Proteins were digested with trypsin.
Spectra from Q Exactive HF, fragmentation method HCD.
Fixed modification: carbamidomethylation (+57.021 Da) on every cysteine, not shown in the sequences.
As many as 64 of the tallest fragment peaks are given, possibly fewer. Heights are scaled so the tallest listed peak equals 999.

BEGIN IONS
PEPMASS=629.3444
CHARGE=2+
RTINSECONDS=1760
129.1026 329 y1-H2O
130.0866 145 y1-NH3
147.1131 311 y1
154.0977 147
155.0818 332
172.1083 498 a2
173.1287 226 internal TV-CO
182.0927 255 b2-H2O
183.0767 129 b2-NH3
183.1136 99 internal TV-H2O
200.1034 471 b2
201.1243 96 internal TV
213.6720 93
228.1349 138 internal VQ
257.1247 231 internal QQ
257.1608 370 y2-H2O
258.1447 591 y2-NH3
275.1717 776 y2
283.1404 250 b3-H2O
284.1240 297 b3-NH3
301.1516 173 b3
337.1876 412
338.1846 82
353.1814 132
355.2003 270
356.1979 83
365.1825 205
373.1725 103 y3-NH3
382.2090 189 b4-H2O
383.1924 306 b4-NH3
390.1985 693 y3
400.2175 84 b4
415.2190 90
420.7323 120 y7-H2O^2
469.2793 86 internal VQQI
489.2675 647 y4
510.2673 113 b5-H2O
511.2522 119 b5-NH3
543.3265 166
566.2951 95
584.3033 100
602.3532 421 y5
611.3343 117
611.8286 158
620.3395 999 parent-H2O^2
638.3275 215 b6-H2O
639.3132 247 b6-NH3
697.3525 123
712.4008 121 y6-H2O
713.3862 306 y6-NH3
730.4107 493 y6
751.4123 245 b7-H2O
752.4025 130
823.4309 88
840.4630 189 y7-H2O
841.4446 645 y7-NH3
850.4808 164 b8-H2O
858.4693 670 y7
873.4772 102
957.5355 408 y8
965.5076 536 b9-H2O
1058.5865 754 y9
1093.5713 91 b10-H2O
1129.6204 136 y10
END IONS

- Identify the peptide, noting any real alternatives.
    QATVQQIVDQK [99%]

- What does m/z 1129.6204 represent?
  For m/z 1129.6204, the assignment is y10: the last 10 residues (ATVQQIVDQK), charge 1+.

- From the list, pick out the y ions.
  y1, y2, y3, y4, y5, y6, y7, y8, y9 and y10.